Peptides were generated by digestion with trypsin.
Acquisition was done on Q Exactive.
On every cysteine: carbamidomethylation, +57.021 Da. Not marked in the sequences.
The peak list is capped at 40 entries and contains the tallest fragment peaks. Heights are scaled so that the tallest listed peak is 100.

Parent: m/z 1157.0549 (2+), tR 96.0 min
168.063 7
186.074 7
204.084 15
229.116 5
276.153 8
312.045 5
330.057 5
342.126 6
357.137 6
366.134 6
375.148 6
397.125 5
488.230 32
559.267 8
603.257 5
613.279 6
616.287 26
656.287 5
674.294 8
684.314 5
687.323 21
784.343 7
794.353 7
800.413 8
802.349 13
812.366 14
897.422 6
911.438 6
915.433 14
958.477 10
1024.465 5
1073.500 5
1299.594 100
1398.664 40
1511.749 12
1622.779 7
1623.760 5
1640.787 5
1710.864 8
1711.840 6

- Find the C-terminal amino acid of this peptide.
  Lysine (K)

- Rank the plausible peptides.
  1) VESSAEAQIVPEDSALAGAPDEK (0.99)

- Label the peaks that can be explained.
  229.116 is b2 | 276.153 is y2 | 342.126 is int(PED) | 375.148 is int(ESSA) | 488.230 is y4 | 559.267 is y5 | 603.257 is b6 | 613.279 is int(PEDSAL) | 616.287 is y6 | 656.287 is b7-H2O | 674.294 is b7 | 687.323 is y7 | 784.343 is b8-H2O | 800.413 is y8 | 802.349 is b8 | 897.422 is b9-H2O | 911.438 is y18-H2O 2+ | 915.433 is b9 | 958.477 is y10 | 1073.500 is y11 | 1299.594 is y13 | 1398.664 is y14 | 1511.749 is y15 | 1622.779 is y16-NH3

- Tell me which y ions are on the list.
  y2, y4, y5, y6, y7, y8, y10, y11, y13, y14 and y15.

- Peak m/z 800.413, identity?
  At m/z 800.413: y8, corresponding to the last 8 residues (LAGAPDEK), charge 1+.

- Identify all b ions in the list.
  b2, b6, b7, b8 and b9.